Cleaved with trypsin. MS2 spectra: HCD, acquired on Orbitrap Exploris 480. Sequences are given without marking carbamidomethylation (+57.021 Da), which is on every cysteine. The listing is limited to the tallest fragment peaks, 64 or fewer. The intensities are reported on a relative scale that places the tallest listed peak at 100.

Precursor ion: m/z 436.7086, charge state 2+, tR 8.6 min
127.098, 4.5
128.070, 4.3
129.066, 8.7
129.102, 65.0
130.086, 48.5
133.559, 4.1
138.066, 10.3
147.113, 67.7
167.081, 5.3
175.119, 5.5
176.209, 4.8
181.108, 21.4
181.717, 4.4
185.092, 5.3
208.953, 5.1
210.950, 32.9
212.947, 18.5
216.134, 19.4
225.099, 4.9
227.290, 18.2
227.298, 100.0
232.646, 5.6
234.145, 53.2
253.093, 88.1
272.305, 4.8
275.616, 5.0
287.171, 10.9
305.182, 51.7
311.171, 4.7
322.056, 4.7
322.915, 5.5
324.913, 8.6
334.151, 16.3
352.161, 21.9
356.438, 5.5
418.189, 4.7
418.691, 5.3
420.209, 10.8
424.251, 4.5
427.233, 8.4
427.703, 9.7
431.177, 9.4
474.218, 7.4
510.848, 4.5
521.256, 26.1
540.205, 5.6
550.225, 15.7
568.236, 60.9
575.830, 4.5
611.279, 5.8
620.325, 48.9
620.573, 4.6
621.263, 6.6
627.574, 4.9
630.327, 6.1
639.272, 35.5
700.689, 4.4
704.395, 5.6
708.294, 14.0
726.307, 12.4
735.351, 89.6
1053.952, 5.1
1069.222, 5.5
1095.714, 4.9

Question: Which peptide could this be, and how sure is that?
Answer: HDVTDASK
Est. probability: 0.99

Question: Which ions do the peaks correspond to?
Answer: y1-H2O 129.102, y1-NH3 130.086, y1 147.113, y2-H2O 216.134, a2 225.099, y2 234.145, b2 253.093, b5-H2O++ 275.616, y3-H2O 287.171, y3 305.182, b3-H2O 334.151, b3 352.161, y4 420.209, precursor-H2O++ 427.703, internal-DVTD 431.177, y5 521.256, b5-H2O 550.225, b5 568.236, a6 611.279, y6 620.325, b6-H2O 621.263, b6 639.272, b7-H2O 708.294, b7 726.307, y7 735.351

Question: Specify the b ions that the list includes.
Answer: b2, b3, b5, b6 and b7.

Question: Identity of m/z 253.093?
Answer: m/z 253.093 is assigned as b2, that is, the first 2 residues (HD), charge 1+.

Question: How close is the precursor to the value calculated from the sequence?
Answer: Theoretical m/z = 436.7091, thus error = -1.0 ppm.

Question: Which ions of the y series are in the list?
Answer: y1, y2, y3, y4, y5, y6 and y7.